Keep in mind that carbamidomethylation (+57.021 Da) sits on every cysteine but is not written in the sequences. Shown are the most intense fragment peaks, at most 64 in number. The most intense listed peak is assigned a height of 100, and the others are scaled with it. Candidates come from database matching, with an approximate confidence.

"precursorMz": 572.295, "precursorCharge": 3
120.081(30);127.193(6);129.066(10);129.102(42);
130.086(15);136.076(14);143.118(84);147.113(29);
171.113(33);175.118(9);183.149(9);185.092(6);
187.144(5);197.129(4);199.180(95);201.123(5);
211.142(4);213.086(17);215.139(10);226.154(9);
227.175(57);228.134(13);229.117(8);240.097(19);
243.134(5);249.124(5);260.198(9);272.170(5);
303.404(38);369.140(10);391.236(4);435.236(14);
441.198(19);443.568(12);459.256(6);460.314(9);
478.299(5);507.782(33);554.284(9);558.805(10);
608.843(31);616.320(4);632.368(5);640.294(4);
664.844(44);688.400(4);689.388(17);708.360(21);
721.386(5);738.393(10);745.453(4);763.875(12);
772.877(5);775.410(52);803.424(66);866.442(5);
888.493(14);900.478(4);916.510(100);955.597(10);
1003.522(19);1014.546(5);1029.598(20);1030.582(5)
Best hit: GLESPDIDLPKDYPR, probability 99%
Modifications: none | Chemical formula: C76H119N19O26 | Theoretical neutral mass: 1713.8574 Da | Bond coverage: 11 of 14 | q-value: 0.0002 | Taxon: Stylophora pistillata | Neutral mass: 1713.863 Da
Assigned peaks: 175.118 y1, 272.170 y2, 435.236 y3, 775.410 y6, 888.493 y7, 1003.522 y8, 558.805 y9(2+), 616.320 y10(2+), 664.844 y11(2+), 708.360 y12(2+), 772.877 y13(2+), 171.113 b2, 763.875 y13-18(2+), 143.118 a2, 441.198 internal PDID, 554.284 internal PDIDL, 136.076 immonium Y
Probably co-isolated: ILLNNDSLLK, charge 2, m/z 571.85; its peaks: 147.113 y1, 227.175 b2, 260.198 y2, 460.314 y4, 803.424 y7, 916.510 y8, 1029.598 y9

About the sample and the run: The analysed material came from Stylophora pistillata. The study asks how two pocilloporid corals, Stylophora pistillata and Pocillopora damicornis, adjust their proteomes to ocean acidification. Colonies were kept for about two months in seawater at control (~480 ppm), moderate (~940 ppm) or high (~2800 ppm) pCO2, and whole-body tissue was analysed by label-free quantitative proteomics with three or more replicates per species and treatment. Recorded for this sample: material: whole body tissue; treatment: seawater pCO2 ~480 ppm (control); time: 62 days; medium: seawater at 28 C; method: Q Exactive HF, label-free. The protein sample was treated with trypsin for digestion. The spectra were recorded with HCD fragmentation.